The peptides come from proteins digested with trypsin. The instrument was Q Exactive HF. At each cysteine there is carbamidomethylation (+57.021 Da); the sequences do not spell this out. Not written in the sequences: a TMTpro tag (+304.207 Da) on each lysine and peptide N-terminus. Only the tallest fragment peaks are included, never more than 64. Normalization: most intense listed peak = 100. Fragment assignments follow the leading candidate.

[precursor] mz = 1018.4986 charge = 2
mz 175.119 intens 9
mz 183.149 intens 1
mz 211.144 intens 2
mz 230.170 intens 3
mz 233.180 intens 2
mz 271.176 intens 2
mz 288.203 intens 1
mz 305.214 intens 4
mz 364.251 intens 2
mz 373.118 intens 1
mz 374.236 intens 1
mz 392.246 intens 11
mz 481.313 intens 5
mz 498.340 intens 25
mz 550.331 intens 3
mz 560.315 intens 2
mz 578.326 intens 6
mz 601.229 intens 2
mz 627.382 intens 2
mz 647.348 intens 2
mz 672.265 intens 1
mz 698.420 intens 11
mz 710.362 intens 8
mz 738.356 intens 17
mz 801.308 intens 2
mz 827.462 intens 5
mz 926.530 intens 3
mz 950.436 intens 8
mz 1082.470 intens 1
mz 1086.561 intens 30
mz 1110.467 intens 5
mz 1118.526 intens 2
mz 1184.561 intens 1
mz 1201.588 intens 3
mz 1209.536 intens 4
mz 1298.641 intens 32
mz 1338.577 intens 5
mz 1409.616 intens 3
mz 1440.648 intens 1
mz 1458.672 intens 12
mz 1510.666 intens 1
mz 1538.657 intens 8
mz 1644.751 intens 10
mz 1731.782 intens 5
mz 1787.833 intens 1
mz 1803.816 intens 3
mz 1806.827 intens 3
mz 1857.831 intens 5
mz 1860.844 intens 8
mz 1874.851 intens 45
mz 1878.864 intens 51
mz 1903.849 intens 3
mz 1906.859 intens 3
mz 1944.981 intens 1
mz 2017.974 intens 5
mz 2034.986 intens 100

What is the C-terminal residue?
Arginine (R)

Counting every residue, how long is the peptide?
14 residues in total.

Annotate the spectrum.
175.119: y1, 288.203: y2, 498.340: y4, 627.382: y5, 698.420: y6, 827.462: y7, 926.530: y8, 1086.561: y9, 1201.588: y10, 1298.641: y11, 1458.672: y12, 1644.751: y13, 392.246: b1, 578.326: b2, 738.356: b3, 950.436: b5, 1110.467: b6, 1209.536: b7, 1338.577: b8, 1409.616: b9, 1538.657: b10, 271.176: y2-NH3, 481.313: y4-NH3, 1184.561: y10-NH3, 560.315: b2-H2O, 364.251: a1, 550.331: a2, 710.362: a3, 1082.470: a6, 1510.666: a10, 183.149: internal PI-CO, 211.144: internal PI, 373.118: internal CPD, 601.229: internal PDCVE, 672.265: internal PDCVEA, 305.214: intact tag

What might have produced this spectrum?
SWCPDCVEAEPIIR
Reliability: 99%

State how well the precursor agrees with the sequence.
The mass error is -0.1 ppm, as the calculated m/z is 1018.4987.

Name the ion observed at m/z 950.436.
You are looking at b5 at m/z 950.436, which corresponds to the first 5 residues (SWCPD), charge 1+.

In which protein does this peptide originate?
Thioredoxin domain-containing protein 17 (Txndc17, B0K010), residues 41 to 54 (shared; other genes: 1).

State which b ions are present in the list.
b1, b2, b3, b5, b6, b7, b8, b9 and b10.